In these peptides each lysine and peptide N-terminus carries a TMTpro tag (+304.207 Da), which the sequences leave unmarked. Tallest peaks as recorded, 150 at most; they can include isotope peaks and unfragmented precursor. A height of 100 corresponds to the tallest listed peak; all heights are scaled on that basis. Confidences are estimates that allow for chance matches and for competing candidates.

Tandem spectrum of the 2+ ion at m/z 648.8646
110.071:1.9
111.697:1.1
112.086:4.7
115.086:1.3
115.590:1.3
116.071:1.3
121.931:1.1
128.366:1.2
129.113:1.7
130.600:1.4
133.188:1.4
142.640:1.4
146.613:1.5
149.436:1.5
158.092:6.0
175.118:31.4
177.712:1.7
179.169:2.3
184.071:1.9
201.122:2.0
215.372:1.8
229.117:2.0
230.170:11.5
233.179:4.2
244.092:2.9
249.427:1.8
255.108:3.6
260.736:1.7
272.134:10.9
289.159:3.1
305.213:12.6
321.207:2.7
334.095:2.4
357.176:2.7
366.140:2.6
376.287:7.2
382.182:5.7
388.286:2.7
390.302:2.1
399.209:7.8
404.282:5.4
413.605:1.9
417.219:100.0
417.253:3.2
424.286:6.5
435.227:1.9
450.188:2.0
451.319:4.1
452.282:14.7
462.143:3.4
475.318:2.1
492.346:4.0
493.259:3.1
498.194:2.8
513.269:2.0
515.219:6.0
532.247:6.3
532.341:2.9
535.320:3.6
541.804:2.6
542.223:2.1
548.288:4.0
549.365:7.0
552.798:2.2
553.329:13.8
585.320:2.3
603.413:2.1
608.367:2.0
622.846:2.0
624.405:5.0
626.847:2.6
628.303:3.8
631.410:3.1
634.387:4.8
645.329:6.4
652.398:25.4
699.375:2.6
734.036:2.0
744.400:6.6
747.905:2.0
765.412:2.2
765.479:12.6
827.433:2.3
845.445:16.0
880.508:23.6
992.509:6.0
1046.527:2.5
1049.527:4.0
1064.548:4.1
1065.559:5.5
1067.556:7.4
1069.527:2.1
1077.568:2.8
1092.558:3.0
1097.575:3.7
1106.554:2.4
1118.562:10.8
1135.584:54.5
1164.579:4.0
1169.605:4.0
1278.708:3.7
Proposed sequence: FTVIDQNR
Probability: 99%
Modifications: only the fixed ones
Molecular formula: C51[13C]7H94N14[15N]2O17
Calculated monoisotopic mass: 1295.7158 Da
Mass error: -0.9 ppm
Matched intensity: 56%
Specificity: one end was not made by the enzyme
Residues whose order the peaks leave open: none
Peak assignments:
175.118 y_1 +R
289.159 y_2 +N
417.219 y_3 +Q
532.247 y_4 +D
645.329 y_5 +I
744.400 y_6 +V
845.445 y_7 +T
452.282 b_1 +F
553.329 b_2 +T
652.398 b_3 +V
765.479 b_4 +I
880.508 b_5 +D
158.092 y_1-17
272.134 y_2-17
399.209 y_3-18
515.219 y_4-17
628.303 y_5-17
827.433 y_7-18
535.320 b_2-18
634.387 b_3-18
424.286 a_1
624.405 a_3
201.122 int. TV
229.117 int. ID
244.092 int. DQ
357.176 int. IDQ
112.086 immonium R-17
129.113 immonium R
305.213 whole tag

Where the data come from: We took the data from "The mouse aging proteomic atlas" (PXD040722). Taxonomy: Mus musculus. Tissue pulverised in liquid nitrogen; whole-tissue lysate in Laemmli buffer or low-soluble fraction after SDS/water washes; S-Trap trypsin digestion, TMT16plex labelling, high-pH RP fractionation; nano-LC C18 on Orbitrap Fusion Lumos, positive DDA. The sample: strain: C57BL/6J; genotype: wild type; mixed in run: ages 6, 15, 24 and 30 months. For digestion, trypsin was used. Spectra from Orbitrap Fusion Lumos.